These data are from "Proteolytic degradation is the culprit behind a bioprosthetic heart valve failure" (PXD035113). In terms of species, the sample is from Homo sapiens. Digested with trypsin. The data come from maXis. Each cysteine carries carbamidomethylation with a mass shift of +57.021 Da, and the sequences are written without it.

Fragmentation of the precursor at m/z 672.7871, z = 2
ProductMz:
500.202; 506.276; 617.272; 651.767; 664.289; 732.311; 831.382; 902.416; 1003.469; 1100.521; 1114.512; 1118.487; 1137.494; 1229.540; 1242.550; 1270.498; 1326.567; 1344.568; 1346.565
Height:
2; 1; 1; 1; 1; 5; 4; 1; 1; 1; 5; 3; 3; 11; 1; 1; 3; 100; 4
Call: DDRYCESIMR (confidence 0.90)
Modified residues: only the fixed ones
Molecular formula: C53H85N17O20S2
Monoisotopic mass: 1343.5598 Da
Bonds covered: 3 of 9
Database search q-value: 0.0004
Source protein: Angiogenin (ANG, P03950)
Protein positions: 46-55
Precursor neutral mass: 1343.560 Da
Residues the ladder does not order: R3-E6, S7-R10
Explained peaks:
506.276,y4
1114.512,y8
1229.540,y9
1344.568,precursor